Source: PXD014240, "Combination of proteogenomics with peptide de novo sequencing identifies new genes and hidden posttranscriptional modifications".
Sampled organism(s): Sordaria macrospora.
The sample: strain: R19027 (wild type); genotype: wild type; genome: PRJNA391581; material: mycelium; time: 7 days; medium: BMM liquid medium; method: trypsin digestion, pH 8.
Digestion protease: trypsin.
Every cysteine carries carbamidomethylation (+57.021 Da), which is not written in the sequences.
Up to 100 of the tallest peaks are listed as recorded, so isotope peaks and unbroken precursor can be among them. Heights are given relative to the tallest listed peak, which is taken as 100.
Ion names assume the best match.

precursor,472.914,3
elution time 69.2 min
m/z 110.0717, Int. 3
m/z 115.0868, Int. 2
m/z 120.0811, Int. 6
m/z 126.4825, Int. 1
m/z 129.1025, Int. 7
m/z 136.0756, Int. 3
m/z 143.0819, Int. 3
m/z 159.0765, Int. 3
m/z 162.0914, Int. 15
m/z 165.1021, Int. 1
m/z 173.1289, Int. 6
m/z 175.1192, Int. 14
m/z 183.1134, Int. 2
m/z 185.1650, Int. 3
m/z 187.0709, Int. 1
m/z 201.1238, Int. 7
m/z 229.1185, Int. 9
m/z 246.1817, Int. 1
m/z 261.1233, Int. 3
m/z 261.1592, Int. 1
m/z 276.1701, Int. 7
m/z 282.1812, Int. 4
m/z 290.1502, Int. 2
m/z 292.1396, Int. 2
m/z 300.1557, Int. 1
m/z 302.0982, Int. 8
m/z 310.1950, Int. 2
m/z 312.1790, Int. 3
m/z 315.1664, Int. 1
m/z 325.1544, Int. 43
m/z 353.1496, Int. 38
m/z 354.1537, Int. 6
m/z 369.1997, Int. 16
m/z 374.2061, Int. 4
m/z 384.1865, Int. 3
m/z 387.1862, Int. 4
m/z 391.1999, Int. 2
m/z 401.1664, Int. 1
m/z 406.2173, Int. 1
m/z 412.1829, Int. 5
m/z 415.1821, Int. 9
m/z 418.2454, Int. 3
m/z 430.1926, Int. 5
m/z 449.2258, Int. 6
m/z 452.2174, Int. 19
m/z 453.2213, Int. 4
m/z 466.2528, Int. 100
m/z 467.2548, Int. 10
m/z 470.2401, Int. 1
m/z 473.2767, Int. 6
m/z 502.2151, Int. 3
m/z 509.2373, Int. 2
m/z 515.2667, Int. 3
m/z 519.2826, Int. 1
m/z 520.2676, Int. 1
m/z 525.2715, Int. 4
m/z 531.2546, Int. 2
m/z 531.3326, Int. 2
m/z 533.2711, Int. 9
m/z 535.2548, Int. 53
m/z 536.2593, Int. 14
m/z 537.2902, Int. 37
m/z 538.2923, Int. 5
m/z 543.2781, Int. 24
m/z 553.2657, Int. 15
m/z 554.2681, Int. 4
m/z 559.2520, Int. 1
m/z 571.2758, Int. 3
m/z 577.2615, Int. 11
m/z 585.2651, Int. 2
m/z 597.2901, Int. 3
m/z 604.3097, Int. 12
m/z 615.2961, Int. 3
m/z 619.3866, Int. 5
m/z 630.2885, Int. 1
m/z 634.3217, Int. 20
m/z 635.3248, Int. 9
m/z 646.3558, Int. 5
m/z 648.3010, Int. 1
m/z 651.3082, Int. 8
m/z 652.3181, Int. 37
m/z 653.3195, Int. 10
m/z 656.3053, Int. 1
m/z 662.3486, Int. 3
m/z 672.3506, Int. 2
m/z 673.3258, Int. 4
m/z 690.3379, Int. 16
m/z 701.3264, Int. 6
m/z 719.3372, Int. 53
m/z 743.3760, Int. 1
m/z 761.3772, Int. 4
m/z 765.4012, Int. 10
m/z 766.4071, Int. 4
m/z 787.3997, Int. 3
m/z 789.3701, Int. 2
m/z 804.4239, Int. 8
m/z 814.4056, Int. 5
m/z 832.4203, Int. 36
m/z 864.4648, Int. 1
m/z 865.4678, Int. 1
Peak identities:
110.07	Imm-H
136.08	Imm-Y
159.08	int. DA-CO
162.09	a1
173.13	int. VT-CO
175.12	y1
183.11	int. VT-H2O
187.07	int. DA
201.12	int. VT
229.12	int. ID
292.14	int. PGH
300.16	int. IDA
312.18	y2
325.15	a2
353.15	b2
354.15	b2+i
369.20	y3
449.23	y4-NH3
452.22	b3
453.22	b3+i
466.25	y4
467.25	y4+i
520.27	y5-NH3
525.27	a4
535.25	b4-H2O
536.26	b4-H2O+i
537.29	y5
538.29	y5+i
553.27	b4
554.27	b4+i
634.32	b5-H2O
635.32	b5-H2O+i
652.32	y6
653.32	y6+i
765.40	y7
766.41	y7+i
864.46	y8
865.47	y8+i
First choice: [Delta:H(2)C(2)]-YYVTVIDAPGHR
Assignment confidence: 90%
Modifications: an acetaldehyde adduct on the N-terminus; Calculated monoisotopic mass: 1415.7197 Da; Cleavages seen: 10 of 11; Order not shown by the fragments: Y1-Y2